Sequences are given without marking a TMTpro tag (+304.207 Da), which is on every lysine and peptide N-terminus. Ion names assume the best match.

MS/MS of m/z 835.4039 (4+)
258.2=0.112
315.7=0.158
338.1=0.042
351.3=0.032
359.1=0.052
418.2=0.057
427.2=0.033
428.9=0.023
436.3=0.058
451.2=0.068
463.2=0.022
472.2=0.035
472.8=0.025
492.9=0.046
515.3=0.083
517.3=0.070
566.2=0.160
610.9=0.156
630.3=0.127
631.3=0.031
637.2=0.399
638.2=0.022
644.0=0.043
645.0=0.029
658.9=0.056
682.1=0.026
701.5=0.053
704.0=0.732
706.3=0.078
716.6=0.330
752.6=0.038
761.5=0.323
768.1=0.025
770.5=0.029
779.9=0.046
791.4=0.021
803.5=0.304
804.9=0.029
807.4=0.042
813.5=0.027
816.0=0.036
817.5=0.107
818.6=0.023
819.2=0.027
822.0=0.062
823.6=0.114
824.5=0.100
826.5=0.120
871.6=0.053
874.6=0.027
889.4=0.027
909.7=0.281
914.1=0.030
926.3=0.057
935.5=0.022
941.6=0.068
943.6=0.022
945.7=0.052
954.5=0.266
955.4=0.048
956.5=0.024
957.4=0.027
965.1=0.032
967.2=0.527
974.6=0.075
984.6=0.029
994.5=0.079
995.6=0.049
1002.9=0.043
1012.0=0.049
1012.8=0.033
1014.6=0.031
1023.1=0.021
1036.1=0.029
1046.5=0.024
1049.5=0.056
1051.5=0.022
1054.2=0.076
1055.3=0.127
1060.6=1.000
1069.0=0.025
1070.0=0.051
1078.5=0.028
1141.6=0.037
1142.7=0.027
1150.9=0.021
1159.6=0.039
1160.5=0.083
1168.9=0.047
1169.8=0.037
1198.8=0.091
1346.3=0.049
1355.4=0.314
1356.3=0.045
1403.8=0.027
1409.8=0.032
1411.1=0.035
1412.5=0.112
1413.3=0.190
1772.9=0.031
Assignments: nothing assigned
Leading candidate: no confident match
Observed mass: 3337.586 Da

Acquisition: Sample species: Mus musculus. The study asks how acute loss of H3K4me3, induced by auxin-triggered degradation of the SET1/COMPASS subunit DPY30 in mouse embryonic stem cells, affects RNA polymerase II transcription. In this dataset the RNA polymerase II interactome is compared between DMSO-treated (0 h) and auxin-treated (8 h) DPY30-mAID cells, using RNA polymerase II and IgG immunoprecipitations quantified together by TMTpro multiplexing. Recorded for this sample: strain: E14 embryonic stem cells, DPY30-mAID; material: cells; extract: immunoprecipitate; mixed conditions: vehicle (DMSO) 0 h and auxin 8 h; anti-RNA polymerase II and IgG control pull-downs. The protease here was trypsin. The peptide ions were fragmented by CID; the mass spectrometer was Orbitrap Fusion Lumos. The fragment scans are low resolution (about ±0.5 m/z).